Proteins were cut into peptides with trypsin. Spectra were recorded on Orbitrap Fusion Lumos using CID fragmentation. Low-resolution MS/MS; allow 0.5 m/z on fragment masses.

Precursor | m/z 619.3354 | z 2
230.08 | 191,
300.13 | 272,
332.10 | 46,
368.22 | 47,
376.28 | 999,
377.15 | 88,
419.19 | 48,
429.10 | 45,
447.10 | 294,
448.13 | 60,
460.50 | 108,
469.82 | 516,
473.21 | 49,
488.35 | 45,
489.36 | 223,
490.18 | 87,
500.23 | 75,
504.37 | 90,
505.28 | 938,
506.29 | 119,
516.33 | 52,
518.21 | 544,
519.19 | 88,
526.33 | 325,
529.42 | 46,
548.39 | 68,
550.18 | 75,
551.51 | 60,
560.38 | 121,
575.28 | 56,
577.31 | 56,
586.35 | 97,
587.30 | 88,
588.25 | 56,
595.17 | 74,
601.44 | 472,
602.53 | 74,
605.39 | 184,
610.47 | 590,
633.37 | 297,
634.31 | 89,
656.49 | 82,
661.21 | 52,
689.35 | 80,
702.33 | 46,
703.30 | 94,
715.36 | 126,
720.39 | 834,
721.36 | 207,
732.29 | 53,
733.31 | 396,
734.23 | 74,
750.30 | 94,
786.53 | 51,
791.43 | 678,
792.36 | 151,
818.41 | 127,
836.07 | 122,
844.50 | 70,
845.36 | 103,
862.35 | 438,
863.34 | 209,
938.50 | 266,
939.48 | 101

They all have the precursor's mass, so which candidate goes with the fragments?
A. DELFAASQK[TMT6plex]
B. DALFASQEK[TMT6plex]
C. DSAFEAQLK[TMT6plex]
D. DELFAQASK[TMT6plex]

Which one? B, DALFASQEK[TMT6plex]. In terms of matched b and y ions, the counts are 7 for A, 14 for B, 5 for C and 5 for D.

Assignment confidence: near certain
Peak identities: 376.28 is y1, 505.28 is y2, 720.39 is y4, 791.43 is y5, 610.47 is p-H2O++, 518.21 is b5, 469.82 is y6++, 862.35 is b8, 733.31 is b7, 526.33 is y7++, 633.37 is y3, 447.10 is b4, 300.13 is b3, 938.50 is y6, 863.34 is b8 iso1, 721.36 is y4 iso1, 605.39 is b6, 792.36 is y5 iso1, 715.36 is b7-H2O, 506.29 is y2 iso1, 845.36 is b8-NH3, 939.48 is y6 iso1, 634.31 is y3 iso1, 377.15 is y1 iso1, 519.19 is b5 iso1, 500.23 is b5-H2O, 734.23 is b7 iso1, 844.50 is b8-H2O, 448.13 is b4 iso1, 577.31 is a6, 419.19 is a4, 702.33 is y4-H2O, 429.10 is b4-H2O, 488.35 is y2-NH3